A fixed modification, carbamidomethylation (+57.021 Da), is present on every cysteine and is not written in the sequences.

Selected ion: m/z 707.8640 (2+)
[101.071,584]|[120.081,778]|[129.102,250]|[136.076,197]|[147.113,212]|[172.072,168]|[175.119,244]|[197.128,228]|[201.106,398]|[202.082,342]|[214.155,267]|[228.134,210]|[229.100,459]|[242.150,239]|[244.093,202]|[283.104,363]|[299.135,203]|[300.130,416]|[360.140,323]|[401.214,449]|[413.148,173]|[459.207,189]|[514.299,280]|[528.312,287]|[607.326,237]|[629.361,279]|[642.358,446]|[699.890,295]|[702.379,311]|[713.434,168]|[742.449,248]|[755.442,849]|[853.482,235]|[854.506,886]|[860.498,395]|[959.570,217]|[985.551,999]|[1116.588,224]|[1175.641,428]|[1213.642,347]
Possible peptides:
* SNPMMVLQLPER (99%)
Modified residues: none | Chemical formula: C60H103N17O18S2 | Calculated mass: 1413.7108 Da | Intensity explained: 58% | Protein match: mRNA export factor RAE1 (RAE1, P78406) | Protein positions: 161-172 | Species: Homo sapiens | Order taken from the database: S1-N2, P10-E11
Ions assigned:
m/z 985.55: y8
m/z 854.51: y7
m/z 755.44: y6
m/z 101.07: immonium Q
m/z 229.10: int(PM)
m/z 401.21: y3
m/z 642.36: y5
m/z 201.11: int(PM-CO)
m/z 1213.64: y10
m/z 202.08: b2
m/z 360.14: int(PMM)
m/z 514.30: y4
m/z 214.16: int(LQ-CO)
m/z 175.12: y1
m/z 242.15: int(LQ)
m/z 607.33: y10++
m/z 1116.59: y9
m/z 299.14: b3
m/z 459.21: int(PMMV)
m/z 413.15: b4-NH3

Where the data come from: Taxonomy: Homo sapiens. Recorded for this sample: run type: fraction series; strain: Hep3B; material: cells; health: hepatocellular carcinoma; method: Q Exactive, data-dependent LC-MS/MS; fraction: fraction 12. Frag. method: HCD.